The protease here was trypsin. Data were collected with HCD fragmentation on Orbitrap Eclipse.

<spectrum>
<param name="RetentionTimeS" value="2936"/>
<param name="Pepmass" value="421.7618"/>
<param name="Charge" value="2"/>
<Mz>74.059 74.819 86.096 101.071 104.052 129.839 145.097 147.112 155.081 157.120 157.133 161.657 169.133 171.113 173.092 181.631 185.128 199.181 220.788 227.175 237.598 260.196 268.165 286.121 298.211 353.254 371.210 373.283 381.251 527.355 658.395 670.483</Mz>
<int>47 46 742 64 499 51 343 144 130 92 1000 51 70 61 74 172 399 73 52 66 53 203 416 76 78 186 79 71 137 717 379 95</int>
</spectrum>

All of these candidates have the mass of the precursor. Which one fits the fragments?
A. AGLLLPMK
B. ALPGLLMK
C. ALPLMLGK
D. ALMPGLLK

D, peptide ALMPGLLK.

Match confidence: confident
Matched peaks:
  86.096 imm L/I
  104.052 imm M
  147.112 y1
  155.081 int. PG
  157.133 a2
  171.113 int. GL
  185.128 b2
  199.181 int. LL-CO
  227.175 int. LL
  260.196 y2
  268.165 int. PGL
  286.121 int. MPG
  373.283 y3
  381.251 int. PGLL
  527.355 y5
  658.395 y6